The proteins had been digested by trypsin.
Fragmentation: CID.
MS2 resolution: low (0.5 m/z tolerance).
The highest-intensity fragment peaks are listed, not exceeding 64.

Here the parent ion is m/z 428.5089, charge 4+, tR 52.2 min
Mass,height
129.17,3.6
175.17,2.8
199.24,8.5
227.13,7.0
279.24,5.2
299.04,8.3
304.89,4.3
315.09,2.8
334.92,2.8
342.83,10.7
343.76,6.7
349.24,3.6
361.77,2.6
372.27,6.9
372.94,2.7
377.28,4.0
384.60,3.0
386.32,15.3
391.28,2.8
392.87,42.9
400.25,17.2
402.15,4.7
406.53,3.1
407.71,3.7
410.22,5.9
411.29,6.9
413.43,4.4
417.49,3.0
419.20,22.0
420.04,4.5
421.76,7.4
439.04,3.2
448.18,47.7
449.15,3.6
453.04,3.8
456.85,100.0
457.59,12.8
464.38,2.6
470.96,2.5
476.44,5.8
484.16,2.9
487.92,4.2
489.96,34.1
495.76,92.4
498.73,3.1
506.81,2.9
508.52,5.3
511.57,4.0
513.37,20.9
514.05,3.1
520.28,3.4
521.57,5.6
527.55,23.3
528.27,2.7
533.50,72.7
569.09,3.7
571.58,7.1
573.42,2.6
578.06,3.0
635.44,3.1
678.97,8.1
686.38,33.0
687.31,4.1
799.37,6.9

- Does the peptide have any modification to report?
  No, there is none to report.

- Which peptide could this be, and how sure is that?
  * LLKSDEIQSALRLPK	very high

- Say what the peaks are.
  456.85 (y8 2+); 495.76 (y13 3+); 533.50 (y14 3+); 392.87 (y7 2+); 489.96 (b13 3+ or y13-H2O 3+); 686.38 (b6); 527.55 (y14-H2O 3+); 513.37 (y4); 400.25 (b7 2+); 342.83 (y9 3+); 199.24 (a2); 299.04 (y8-H2O 3+); 678.97 (y12 2+); 687.31 (b6 M+1); 635.44 (y11 2+)

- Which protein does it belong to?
  60S ribosomal protein L4 (CGI_10006684, K1P8W6), residues 291 to 305; the same sequence is also encoded elsewhere (other genes: 5).